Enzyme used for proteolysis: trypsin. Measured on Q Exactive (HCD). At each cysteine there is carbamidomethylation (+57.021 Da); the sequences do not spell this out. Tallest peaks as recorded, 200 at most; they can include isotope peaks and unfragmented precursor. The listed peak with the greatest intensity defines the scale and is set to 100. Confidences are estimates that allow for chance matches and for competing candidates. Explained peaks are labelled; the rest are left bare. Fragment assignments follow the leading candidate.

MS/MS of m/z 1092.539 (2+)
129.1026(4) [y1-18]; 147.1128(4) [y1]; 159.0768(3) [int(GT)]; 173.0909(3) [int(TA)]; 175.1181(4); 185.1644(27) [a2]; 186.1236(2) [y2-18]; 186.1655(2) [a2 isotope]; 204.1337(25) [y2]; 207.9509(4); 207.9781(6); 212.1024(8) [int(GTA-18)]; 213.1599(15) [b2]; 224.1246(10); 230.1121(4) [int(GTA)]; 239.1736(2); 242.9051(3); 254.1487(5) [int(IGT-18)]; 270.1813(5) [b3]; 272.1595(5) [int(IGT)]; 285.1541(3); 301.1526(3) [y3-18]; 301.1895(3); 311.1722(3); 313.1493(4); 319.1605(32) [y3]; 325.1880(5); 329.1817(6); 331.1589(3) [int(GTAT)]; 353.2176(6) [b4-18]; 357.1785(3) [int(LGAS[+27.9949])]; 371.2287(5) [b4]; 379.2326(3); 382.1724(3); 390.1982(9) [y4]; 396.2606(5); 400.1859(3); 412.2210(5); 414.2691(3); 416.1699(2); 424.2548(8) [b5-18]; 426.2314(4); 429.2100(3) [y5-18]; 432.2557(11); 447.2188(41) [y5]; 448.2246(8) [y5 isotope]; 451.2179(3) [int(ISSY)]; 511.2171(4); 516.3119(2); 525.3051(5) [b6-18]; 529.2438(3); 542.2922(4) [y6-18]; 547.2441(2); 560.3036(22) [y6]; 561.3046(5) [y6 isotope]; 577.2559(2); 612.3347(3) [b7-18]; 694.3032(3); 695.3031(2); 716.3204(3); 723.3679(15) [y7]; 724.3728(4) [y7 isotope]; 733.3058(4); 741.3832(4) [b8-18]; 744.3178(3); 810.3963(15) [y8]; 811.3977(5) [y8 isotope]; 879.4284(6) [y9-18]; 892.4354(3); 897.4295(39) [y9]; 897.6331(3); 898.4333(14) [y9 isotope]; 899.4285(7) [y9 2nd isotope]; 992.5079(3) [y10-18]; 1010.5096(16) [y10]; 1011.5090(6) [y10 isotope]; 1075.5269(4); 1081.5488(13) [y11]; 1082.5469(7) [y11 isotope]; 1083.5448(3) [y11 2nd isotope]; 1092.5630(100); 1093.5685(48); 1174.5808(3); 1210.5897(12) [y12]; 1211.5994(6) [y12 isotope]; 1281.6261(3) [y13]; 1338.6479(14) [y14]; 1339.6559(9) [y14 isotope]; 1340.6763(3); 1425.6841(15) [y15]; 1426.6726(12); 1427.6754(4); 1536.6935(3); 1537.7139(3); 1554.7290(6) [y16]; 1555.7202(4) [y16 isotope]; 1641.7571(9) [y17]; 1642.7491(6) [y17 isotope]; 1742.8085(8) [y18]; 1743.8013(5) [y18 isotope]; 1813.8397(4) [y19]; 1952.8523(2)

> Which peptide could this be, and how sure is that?
1. VIGTATSESGAEAISSYLGAS[+27.9949]GK (prob. 90%)

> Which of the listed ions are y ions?
y1, y2, y3, y4, y5, y6, y7, y8, y9, y10, y11, y12, y13, y14, y15, y16, y17, y18 and y19.

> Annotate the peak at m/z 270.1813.
m/z 270.1813 is b3: the first 3 residues (VIG), charge 1+.

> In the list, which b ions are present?
b2, b3 and b4.

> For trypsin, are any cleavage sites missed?
None present.